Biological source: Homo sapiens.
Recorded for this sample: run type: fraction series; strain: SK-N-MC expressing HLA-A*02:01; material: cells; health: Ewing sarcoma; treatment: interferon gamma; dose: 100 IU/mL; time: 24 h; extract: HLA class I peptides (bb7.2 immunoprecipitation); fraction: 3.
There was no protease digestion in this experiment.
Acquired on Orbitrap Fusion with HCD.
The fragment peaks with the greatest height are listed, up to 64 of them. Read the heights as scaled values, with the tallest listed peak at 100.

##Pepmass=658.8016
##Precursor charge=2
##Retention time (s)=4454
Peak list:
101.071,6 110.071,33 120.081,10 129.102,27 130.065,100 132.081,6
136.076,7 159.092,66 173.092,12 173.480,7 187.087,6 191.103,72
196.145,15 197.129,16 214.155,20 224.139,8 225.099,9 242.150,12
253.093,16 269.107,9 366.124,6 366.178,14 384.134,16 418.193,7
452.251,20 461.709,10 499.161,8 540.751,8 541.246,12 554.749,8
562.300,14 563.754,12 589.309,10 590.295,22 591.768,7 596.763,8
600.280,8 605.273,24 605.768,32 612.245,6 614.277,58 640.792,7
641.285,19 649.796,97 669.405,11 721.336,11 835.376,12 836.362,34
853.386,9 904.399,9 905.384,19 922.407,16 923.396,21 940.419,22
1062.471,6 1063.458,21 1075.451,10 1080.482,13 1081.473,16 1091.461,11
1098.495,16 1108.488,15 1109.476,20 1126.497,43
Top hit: QLLDHMDSWTA (0.99)
Formula: C57H85N15O19S
Theoretical neutral mass: 1315.5867 Da
Error: +1.5 ppm
Cleavages seen: 5 of 10
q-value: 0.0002
Organism: Homo sapiens
Order not shown by the fragments: Q1-L2, L3-D7
Fragment annotation:
| m/z | ion |
|---|---|
| 101.071 | a1 |
| 110.071 | imm(H) |
| 159.092 | imm(W) |
| 173.092 | y2-H2O |
| 191.103 | y2 |
| 214.155 | a2 |
| 224.139 | b2-H2O |
| 225.099 | int DH-CO |
| 242.150 | b2 |
| 253.093 | int DH |
| 269.107 | int HM |
| 366.178 | int LDH |
| 384.134 | int DHM |
| 418.193 | b7-H2O++ |
| 452.251 | b4-H2O |
| 461.709 | b8-H2O++ |
| 499.161 | int DHMD |
| 554.749 | b9-H2O++ |
| 563.754 | b9++ |
| 589.309 | b5-H2O |
| 590.295 | b5-NH3 |
| 605.273 | b10-H2O++ |
| 605.768 | b10-NH3++ |
| 614.277 | b10++ |
| 649.796 | p-H2O++ |
| 721.336 | b6-NH3 |
| 835.376 | b7-H2O |
| 836.362 | b7-NH3 |
| 853.386 | b7 |
| 922.407 | b8-H2O |
| 923.396 | b8-NH3 |
| 940.419 | b8 |
| 1075.451 | y9 |
| 1108.488 | b9-H2O |
| 1109.476 | b9-NH3 |
| 1126.497 | b9 |